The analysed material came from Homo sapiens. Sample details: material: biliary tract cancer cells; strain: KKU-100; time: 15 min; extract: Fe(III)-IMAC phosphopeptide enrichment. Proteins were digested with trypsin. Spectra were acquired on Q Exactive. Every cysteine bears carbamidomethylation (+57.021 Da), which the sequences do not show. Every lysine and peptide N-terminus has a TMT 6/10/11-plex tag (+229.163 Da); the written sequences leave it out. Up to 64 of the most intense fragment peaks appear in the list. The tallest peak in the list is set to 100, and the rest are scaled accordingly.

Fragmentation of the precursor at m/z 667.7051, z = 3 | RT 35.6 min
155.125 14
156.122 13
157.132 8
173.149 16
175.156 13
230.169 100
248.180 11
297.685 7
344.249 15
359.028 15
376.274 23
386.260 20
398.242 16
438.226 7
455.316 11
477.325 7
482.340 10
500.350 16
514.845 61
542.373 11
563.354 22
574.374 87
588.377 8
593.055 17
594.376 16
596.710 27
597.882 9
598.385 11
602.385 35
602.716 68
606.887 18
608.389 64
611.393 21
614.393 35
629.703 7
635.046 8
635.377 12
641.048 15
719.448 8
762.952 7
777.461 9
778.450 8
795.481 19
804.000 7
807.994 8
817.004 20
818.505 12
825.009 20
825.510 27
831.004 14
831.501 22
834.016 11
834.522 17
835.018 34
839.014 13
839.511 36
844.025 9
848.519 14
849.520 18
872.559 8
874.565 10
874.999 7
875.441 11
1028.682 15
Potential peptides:
1. RRS(+79.97)PS(+79.97)PKPTK [0.99]
PTMs: phosphorylation on S3 and phosphorylation on S5
Chemical formula: C73[13C]12H150N21[15N]3O26P2
Precursor mass error: -0.4 ppm
Matched intensity: 31%
Bond coverage: 5 of 9
Protein's organism: Homo sapiens
Observed mass: 2000.093 Da
Assignments: {"230.17": "whole tag", "574.37": "y3", "514.85": "y5²⁺", "376.27": "y1", "611.39": "b3-H3PO4", "1028.68": "y5", "635.38": "parent-H3PO4³⁺ M+1", "542.37": "b2", "598.39": "y7-H3PO4²⁺ M+1", "875.44": "b5-H3PO4", "597.88": "y7-H3PO4²⁺", "635.05": "parent-H3PO4³⁺", "477.33": "y2", "438.23": "b5-H3PO4²⁺"}